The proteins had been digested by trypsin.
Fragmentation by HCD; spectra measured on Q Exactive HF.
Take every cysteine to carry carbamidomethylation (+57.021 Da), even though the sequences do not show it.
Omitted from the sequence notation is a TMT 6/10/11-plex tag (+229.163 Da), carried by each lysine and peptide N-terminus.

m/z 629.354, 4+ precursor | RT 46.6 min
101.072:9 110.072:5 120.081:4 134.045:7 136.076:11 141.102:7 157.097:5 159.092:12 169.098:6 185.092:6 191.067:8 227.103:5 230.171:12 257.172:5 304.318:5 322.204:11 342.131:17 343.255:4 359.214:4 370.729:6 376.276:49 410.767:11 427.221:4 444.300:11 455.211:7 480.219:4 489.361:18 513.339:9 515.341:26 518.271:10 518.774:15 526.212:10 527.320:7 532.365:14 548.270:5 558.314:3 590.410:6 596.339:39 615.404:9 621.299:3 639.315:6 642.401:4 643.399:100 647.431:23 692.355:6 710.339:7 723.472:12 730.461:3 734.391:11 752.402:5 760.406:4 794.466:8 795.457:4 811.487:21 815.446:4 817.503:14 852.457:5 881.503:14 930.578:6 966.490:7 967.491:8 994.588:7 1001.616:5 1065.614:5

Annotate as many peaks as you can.
643.399 b(4)+, 376.276 y(1)+, 515.341 b(3)+, 647.431 y(4)+, 811.487 b(6)+, 489.361 y(2)+, 342.131 internal-PED, 817.503 y(6)-CH4SO+, 881.503 y(6)+, 230.171 intact tag, 444.300 b(2)+, 526.212 internal-PSPED, 615.404 a(4)+, 101.072 imm Q, 794.466 y(5)+, 455.211 internal-PEDL, 994.588 y(7)+, 141.102 internal-PA-CO, 169.098 internal-PA, 590.410 y(3)+, 185.092 internal-PS, 227.103 internal-PE, 1001.616 y(8)-CH4SO+, 1065.614 y(8)+, 157.097 internal-PS-CO, 852.457 y(14)++, 760.406 y(12)++, 343.255 b(1)+

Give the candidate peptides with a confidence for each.
1. LTAQPAPSPEDLALSM(ox)GTIK 99%

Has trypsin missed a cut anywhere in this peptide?
Count: 0.

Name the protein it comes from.
Alpha-1-inhibitor 3 (A1i3, P14046), residues 1220 to 1239; it is shared, with other genes numbering 2.

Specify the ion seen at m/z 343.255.
The peak at m/z 343.255 belongs to b(1)+, i.e. the first residue (L), charge 1+.